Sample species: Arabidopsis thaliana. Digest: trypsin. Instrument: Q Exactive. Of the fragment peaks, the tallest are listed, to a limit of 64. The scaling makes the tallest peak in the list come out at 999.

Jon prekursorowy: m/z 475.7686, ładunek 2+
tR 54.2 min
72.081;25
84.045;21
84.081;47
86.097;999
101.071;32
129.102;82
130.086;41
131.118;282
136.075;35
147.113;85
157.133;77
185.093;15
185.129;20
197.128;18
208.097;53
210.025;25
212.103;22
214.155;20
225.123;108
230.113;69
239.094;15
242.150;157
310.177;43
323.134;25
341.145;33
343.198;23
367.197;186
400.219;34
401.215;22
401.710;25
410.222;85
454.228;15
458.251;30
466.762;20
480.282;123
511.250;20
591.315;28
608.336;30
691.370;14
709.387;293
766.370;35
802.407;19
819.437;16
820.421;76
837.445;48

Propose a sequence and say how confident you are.
LQTQIGYK (prob. 0.99)

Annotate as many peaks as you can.
- immonium Q-NH3, 84.05
- immonium K-NH3, 84.08
- immonium L/I, 86.10
- immonium Q, 101.07
- y1-H2O, 129.10
- y1-NH3, 130.09
- immonium Y, 136.08
- y1, 147.11
- int(QT-H2O), 212.10
- a2, 214.16
- b2-NH3, 225.12
- int(QT), 230.11
- b2, 242.15
- y2, 310.18
- b3, 343.20
- y3, 367.20
- int(TQIG), 400.22
- y7-H2O++, 410.22
- b4-NH3, 454.23
- p-H2O++, 466.76
- y4, 480.28
- y5-NH3, 591.32
- y5, 608.34
- y6-H2O, 691.37
- y6, 709.39
- y7-H2O, 819.44
- y7-NH3, 820.42
- y7, 837.45